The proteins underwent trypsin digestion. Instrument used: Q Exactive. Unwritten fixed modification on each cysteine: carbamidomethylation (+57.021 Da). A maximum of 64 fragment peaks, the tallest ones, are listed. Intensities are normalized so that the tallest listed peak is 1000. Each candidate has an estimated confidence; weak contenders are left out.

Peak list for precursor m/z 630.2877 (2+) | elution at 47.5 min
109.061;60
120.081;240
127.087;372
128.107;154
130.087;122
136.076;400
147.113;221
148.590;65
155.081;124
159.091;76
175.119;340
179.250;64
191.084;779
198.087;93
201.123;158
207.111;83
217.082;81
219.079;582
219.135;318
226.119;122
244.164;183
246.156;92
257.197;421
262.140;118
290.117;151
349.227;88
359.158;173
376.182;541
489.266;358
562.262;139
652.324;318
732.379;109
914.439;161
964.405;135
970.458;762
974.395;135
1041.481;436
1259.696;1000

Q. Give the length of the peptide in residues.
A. 11 residues long.

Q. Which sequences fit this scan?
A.
1. M(+15.99)AAGNFYINDK, 0.99

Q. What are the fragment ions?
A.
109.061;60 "n/a"
120.081;240 "imm F"
127.087;372 "n/a"
128.107;154 "n/a"
130.087;122 "y(1)-NH3"
136.076;400 "imm Y"
147.113;221 "y(1)"
148.590;65 "n/a"
155.081;124 "b(2)-CH4SO"
159.091;76 "n/a"
175.119;340 "n/a"
179.250;64 "n/a"
191.084;779 "a(2)"
198.087;93 "n/a"
201.123;158 "n/a"
207.111;83 "n/a"
217.082;81 "n/a"
219.079;582 "b(2)"
219.135;318 "n/a"
226.119;122 "b(3)-CH4SO"
244.164;183 "n/a"
246.156;92 "n/a"
257.197;421 "n/a"
262.140;118 "y(2)"
290.117;151 "b(3)"
349.227;88 "n/a"
359.158;173 "y(3)-NH3"
376.182;541 "y(3)"
489.266;358 "y(4)"
562.262;139 "n/a"
652.324;318 "y(5)"
732.379;109 "n/a"
914.439;161 "n/a"
964.405;135 "n/a"
970.458;762 "y(8)"
974.395;135 "n/a"
1041.481;436 "n/a"
1259.696;1000 "n/a"